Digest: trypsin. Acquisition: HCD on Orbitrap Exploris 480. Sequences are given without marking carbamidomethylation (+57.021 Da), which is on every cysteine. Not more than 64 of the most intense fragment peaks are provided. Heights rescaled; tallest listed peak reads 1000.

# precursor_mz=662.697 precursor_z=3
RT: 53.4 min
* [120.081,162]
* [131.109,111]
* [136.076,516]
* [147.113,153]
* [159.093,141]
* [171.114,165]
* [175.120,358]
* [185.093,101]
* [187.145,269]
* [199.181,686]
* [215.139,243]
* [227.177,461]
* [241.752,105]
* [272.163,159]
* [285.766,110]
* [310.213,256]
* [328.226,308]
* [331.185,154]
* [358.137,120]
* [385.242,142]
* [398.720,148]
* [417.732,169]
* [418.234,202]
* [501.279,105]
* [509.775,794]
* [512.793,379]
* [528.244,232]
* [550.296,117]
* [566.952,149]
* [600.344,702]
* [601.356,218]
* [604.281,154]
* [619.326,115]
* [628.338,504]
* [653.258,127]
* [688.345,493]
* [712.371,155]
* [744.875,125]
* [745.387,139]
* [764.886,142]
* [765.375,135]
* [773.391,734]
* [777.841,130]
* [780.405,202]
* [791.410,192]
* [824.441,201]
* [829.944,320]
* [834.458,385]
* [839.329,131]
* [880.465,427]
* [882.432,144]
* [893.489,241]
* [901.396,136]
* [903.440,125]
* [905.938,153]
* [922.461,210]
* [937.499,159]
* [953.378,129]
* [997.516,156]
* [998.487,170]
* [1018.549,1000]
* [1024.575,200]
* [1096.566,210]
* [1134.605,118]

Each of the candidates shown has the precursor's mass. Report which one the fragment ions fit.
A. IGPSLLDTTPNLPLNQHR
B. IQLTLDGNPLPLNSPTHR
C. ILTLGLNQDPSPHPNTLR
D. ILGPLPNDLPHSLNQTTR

C, sequence ILTLGLNQDPSPHPNTLR.

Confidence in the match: 0.99
Fragment annotation: 171.11 internal LG, 175.12 y1, 185.09 internal PS, 187.15 internal LT-28, 199.18 a2, 215.14 internal LT, 227.18 b2, 272.16 internal TLG, 310.21 b3-18, 328.23 b3, 358.14 internal NQD, 417.73 y7^2, 509.78 y9^2, 600.34 y5, 688.35 y12^2, 744.88 y13^2, 764.89 y14-17^2, 773.39 y14^2, 829.94 y15^2, 834.46 y7, 880.47 y16^2, 1018.55 y9, 1134.61 b11-18